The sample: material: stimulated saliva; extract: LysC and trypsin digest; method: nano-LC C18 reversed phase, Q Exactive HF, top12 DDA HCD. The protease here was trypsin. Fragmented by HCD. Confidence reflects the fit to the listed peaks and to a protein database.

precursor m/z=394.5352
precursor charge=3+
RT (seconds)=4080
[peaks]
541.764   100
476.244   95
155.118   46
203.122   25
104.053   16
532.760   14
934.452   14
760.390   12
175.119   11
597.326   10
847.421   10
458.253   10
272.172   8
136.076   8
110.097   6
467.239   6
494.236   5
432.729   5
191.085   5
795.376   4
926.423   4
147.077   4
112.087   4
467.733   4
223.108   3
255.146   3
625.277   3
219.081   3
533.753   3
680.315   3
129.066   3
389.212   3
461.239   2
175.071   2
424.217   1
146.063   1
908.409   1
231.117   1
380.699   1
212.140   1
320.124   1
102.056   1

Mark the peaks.
175.119 is y1, 272.172 is y2, 458.253 is y3, 389.212 is y5++, 432.729 is y6++, 476.244 is y7++, 541.764 is y8++, 231.117 is b2, 255.146 is y2-NH3, 597.326 is y4-NH3, 760.390 is y5-NH3, 380.699 is y5-NH3++, 847.421 is y6-NH3, 424.217 is y6-NH3++, 934.452 is y7-NH3, 467.239 is y7-H2O++, 467.733 is y7-NH3++, 532.760 is y8-H2O++, 203.122 is a2, 147.077 is SS-CO internal, 175.071 is SS internal, 191.085 is MS-CO internal, 219.081 is MS internal, 494.236 is SSYR internal, 104.053 is imm. M, 112.087 is imm. R-NH3, 136.076 is imm. Y

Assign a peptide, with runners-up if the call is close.
VMSSYRWPR, 99%

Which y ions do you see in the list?
y1, y2, y3, y5, y6, y7 and y8.